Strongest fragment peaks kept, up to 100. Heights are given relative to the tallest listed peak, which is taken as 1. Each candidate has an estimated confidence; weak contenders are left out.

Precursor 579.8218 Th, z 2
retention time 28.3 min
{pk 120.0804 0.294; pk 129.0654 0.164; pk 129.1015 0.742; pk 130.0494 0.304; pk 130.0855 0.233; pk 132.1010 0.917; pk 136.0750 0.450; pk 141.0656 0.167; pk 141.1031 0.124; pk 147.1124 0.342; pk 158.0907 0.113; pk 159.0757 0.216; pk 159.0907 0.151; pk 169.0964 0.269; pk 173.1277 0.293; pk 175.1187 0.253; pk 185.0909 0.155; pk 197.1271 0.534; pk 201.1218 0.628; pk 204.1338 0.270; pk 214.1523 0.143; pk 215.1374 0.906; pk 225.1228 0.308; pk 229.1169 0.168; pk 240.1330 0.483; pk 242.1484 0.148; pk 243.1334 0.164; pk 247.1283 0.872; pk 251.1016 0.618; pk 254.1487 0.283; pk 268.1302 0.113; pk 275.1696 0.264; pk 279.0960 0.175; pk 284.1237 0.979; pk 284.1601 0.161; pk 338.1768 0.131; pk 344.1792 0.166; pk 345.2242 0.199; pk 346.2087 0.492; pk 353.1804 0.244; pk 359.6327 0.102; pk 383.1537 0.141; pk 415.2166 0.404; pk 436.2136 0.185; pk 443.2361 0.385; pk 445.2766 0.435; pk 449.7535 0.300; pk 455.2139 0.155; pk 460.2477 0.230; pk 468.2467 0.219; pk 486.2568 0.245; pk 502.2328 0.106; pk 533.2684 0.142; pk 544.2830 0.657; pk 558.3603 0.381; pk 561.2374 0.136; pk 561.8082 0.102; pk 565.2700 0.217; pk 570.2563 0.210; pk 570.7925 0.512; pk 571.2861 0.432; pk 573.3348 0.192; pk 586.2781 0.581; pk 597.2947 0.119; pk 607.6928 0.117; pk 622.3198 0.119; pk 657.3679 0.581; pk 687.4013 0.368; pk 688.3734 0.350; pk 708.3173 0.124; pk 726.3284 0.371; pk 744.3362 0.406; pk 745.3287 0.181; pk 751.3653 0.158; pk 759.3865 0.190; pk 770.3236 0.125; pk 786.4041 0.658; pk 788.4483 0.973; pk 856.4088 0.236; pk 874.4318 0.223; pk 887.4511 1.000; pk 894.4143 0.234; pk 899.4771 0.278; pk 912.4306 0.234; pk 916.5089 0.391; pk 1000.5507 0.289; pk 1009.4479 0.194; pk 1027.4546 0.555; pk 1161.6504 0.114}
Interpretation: ELQTEIVAAGK (near certain, 99%)
Mass error: -0.1 ppm | Explained intensity: 26% | Cleavages seen: 9 of 10 | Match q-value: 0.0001 | Organism: Caenorhabditis elegans
Assigned peaks:
- 788.4483: y8
- 215.1374: a2
- 129.1015: y1-H2O
- 346.2087: y4
- 445.2766: y5
- 916.5089: y9
- 558.3603: y6
- 687.4013: y7
- 147.1124: y1
- 225.1228: b2-H2O
- 449.7535: y9-H2O²⁺
- 899.4771: y9-NH3
- 204.1338: y2
- 275.1696: y3
- 353.1804: b3-H2O
- 130.0855: y1-NH3
- 344.1792: int. TEI
- 243.1334: b2
- 455.2139: b4-NH3
- 242.1484: int. VAA

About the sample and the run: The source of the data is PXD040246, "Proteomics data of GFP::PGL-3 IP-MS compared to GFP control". Sample species: Caenorhabditis elegans. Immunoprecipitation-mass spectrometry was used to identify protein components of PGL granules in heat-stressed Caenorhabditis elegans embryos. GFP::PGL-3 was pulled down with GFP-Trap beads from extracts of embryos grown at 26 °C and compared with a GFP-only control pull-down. Conditions of this sample: material: embryos; treatment: heat stress (26 °C); extract: GFP-Trap immunoprecipitation. The proteins underwent trypsin digestion. MS instrument: Orbitrap Exploris 480 | fragmentation: HCD.